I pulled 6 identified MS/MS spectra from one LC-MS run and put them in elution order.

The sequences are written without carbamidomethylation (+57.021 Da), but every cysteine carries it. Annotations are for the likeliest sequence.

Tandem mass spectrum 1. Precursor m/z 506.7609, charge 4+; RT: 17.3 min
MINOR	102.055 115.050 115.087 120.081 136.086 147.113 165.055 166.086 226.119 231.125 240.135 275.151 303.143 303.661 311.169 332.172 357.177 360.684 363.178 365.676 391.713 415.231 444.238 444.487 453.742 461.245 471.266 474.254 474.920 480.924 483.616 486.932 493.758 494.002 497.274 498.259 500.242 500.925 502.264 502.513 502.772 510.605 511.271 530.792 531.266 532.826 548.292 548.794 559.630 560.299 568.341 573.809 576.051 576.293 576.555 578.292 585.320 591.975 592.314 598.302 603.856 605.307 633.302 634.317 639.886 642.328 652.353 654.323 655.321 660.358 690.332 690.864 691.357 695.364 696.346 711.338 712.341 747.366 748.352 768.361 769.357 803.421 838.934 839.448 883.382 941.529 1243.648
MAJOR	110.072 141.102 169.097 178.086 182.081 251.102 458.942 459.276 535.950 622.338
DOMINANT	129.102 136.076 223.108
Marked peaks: y1 = 166.086 | y2 = 303.143 | y5 = 585.320 | y10++ = 573.809 | y11 = 1243.648 | y11++ = 622.338 | y11+++ = 415.231 | y12++ = 690.864 | y14++ = 803.421 | y14+++ = 535.950 | y15++ = 838.934 | y15+++ = 559.630 | y16+++ = 591.975 | y16++++ = 444.238 | b2 = 251.102 | y4-NH3 = 511.271 | y6-NH3 = 696.346 | a2 = 223.108 | prec-H2O++++ = 502.264 | prec-NH3++++ = 502.513 | int. HPP = 332.172 | int. PQH = 363.178 | int. PAPQH = 531.266 | imm. H = 110.072 | imm. F = 120.081 | imm. Y = 136.076 | y16++++ isotope = 444.487 | y16+++ isotope = 592.314
Match: YSPAPQHPPAHKQGPKHF
Probability correct: 99%
Modifications: none
Monoisotopic mass: 2023.0177 Da
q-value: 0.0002

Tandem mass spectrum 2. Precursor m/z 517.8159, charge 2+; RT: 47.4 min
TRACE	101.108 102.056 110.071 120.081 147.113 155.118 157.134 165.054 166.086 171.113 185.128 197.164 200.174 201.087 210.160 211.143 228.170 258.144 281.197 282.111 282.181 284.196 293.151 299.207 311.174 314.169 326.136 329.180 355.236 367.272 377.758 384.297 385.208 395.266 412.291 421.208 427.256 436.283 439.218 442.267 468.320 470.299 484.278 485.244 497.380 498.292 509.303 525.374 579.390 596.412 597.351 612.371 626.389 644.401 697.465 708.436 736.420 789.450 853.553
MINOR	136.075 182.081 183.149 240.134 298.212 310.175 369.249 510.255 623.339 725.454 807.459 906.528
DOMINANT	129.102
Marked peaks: y1 = 182.081 | y2 = 310.175 | y3 = 439.218 | y4 = 510.255 | y5 = 623.339 | y6 = 736.420 | y7 = 807.459 | y8 = 906.528 | b2 = 228.170 | b3 = 299.207 | b4 = 412.291 | b5 = 525.374 | b6 = 596.412 | b7 = 725.454 | b8 = 853.553 | y2-NH3 = 293.151 | y3-H2O = 421.208 | y7-H2O = 789.450 | b2-H2O = 210.160 | b2-NH3 = 211.143 | b3-H2O = 281.197 | b3-NH3 = 282.181 | b4-NH3 = 395.266 | b6-NH3 = 579.390 | a1 = 101.108 | a2 = 200.174 | a4 = 384.297 | a5 = 497.380 | prec-NH3++ = 509.303 | int. VAI = 284.196 | int. AIL = 298.212 | int. LAE = 314.169 | int. AEK = 329.180 | int. AILA = 369.249 | int. ILAE = 427.256 | int. LAEK = 442.267 | imm. E = 102.056 | imm. Y = 136.075
Match: KVAILAEKY
Probability correct: 99%
Modifications: none
Monoisotopic mass: 1033.6172 Da
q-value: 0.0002

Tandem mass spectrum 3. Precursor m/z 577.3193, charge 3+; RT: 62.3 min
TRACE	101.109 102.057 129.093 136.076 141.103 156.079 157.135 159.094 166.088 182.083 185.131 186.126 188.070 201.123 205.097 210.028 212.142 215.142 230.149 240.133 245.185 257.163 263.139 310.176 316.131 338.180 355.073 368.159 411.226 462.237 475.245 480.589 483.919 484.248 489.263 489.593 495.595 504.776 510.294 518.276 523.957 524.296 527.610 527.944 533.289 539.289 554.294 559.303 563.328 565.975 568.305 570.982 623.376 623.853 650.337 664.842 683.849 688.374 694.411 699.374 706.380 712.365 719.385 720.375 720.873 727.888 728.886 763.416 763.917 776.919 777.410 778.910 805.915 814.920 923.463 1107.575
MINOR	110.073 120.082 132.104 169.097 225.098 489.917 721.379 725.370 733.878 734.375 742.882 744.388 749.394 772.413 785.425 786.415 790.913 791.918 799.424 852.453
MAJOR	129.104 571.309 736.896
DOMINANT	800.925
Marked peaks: y1 = 182.083 | y2 = 310.176 | y3 = 411.226 | y4 = 510.294 | y5 = 623.376 | y6 = 694.411 | b2 = 225.098 | b3 = 338.180 | b5 = 563.328 | b9 = 923.463 | b9++ = 462.237 | b11 = 1107.575 | b11++ = 554.294 | y13-NH3++ = 688.374 | b7-H2O = 719.385 | b7-NH3 = 720.375 | prec-H2O+++ = 571.309 | imm. H = 110.073 | imm. Y = 136.076
Match: SHLKPSSEGLAIVTKY
Probability correct: 99%
Modifications: none
Monoisotopic mass: 1728.9410 Da
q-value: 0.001

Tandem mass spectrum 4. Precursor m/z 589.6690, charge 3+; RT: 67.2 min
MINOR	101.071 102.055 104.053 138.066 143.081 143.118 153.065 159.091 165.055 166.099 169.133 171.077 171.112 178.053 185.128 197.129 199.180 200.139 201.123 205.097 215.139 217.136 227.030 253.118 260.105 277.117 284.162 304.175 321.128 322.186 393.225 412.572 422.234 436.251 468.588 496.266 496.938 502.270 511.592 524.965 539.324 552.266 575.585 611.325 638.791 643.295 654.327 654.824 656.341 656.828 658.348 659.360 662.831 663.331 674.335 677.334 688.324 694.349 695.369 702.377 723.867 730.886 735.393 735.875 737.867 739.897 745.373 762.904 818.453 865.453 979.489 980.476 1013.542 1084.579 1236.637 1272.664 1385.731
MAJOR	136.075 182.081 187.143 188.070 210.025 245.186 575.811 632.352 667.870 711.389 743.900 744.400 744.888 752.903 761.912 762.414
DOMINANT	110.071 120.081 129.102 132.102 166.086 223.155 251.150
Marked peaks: y1 = 132.102 | y2 = 245.186 | b2 = 251.150 | b3 = 322.186 | b4 = 393.225 | b10++ = 575.811 | b11++ = 632.352 | b12++ = 667.870 | b13++ = 711.389 | b14++ = 761.912 | b15++ = 818.453 | b3-H2O = 304.175 | b12-NH3++ = 659.360 | b13-H2O++ = 702.377 | b14-H2O++ = 752.903 | a2 = 223.155 | imm. Q = 101.071 | imm. M = 104.053 | imm. H = 110.071 | b14++ isotope = 762.414
Match: HIAAKKNQMQIASTLL
Probability correct: 99%
Modifications: none
Monoisotopic mass: 1765.9873 Da
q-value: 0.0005

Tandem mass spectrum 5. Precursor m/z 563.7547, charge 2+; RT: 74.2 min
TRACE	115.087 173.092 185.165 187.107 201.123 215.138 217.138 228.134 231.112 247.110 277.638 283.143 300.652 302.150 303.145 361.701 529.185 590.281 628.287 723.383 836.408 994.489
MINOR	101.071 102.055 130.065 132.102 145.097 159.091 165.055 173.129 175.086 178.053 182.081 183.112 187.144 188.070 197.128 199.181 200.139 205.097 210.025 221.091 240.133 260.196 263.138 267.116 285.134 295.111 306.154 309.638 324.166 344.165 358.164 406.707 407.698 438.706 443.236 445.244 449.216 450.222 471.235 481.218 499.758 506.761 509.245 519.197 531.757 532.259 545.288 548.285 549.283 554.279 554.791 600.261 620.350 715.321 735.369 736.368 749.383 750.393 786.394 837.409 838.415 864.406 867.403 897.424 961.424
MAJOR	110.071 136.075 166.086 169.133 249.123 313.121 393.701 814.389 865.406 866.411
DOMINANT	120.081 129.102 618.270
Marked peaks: y1 = 166.086 | y2 = 313.121 | y4 = 509.245 | b2 = 187.107 | b3 = 324.166 | b4 = 471.235 | b5 = 618.270 | b5++ = 309.638 | b6 = 715.321 | b6++ = 358.164 | b7 = 814.389 | b7++ = 407.698 | b8 = 961.424 | b8++ = 481.218 | y2-CH4SO = 249.123 | y2-H2O = 295.111 | y4-CH4SO = 445.244 | b3-H2O = 306.154 | b5-H2O = 600.261 | b7-CH4SO = 750.393 | b8-CH4SO = 897.424 | a4 = 443.236 | a7 = 786.394 | prec-CH4SO++ = 531.757 | int. M[+15.9949]PV = 344.165 | int. SHFM[+15.9949] = 519.197 | imm. H = 110.071 | imm. F = 120.081 | prec-CH4SO++ isotope = 532.259
Match: VSHFM[+15.9949]PVM[+15.9949]F
Probability correct: 99%
Modifications: oxidation on M5 and oxidation on M8
Monoisotopic mass: 1125.4987 Da
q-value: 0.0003

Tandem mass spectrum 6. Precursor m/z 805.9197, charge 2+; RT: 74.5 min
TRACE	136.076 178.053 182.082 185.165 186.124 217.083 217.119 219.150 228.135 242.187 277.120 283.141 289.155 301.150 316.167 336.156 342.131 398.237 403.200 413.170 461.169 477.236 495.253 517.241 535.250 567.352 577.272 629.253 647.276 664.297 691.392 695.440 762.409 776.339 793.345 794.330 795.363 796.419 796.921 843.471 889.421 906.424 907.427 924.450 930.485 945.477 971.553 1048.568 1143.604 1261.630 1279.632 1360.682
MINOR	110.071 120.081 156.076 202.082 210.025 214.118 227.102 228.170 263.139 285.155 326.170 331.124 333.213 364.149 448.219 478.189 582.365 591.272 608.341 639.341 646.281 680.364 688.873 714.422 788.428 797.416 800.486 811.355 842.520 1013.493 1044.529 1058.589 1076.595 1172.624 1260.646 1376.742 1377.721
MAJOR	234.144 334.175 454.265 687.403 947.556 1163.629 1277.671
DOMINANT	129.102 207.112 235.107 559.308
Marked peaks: y2 = 234.144 | y3 = 333.213 | y5 = 559.308 | y6 = 687.403 | y7 = 800.486 | y8 = 947.556 | y9 = 1076.595 | y10 = 1163.629 | y11 = 1277.671 | y11++ = 639.341 | y12 = 1376.742 | y12++ = 688.873 | y13++ = 762.409 | b2 = 235.107 | b3 = 334.175 | b4 = 448.219 | b5 = 535.250 | b6 = 664.297 | b7 = 811.355 | b8 = 924.450 | y2-NH3 = 217.119 | y9-H2O = 1058.589 | b3-H2O = 316.167 | b5-H2O = 517.241 | b6-H2O = 646.281 | b7-H2O = 793.345 | b7-NH3 = 794.330 | b12-NH3 = 1360.682 | a2 = 207.112 | prec-H2O++ = 796.921 | prec-NH3++ = 797.416 | int. VN-CO = 186.124 | int. NS = 202.082 | int. VN = 214.118 | int. SE = 217.083 | int. PE = 227.102 | int. VK = 228.170 | int. LK = 242.187 | int. EF = 277.120 | int. VNS-H2O = 283.141 | int. VNS = 301.150 | int. PEV = 326.170 | int. NSE = 331.124 | int. SEF = 364.149 | int. KPEV = 454.265 | int. SEFL = 477.236 | int. NSEF = 478.189 | imm. F = 120.081
Match: SFVNSEFLKPEVKS
Probability correct: 90%
Modifications: none
Monoisotopic mass: 1609.8352 Da
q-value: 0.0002

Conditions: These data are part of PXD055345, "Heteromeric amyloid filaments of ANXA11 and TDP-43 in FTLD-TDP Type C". Material from Homo sapiens was analysed. Conditions of this sample: material: prefrontal cortex, sarkosyl-insoluble filament extract; clinical group: FTLD-TDP type C; extract: sarkosyl-insoluble, chymotrypsin digest; fraction: 4. The digestion used chymotrypsin. The instrument in this experiment was Q Exactive Plus; ions were fragmented by HCD.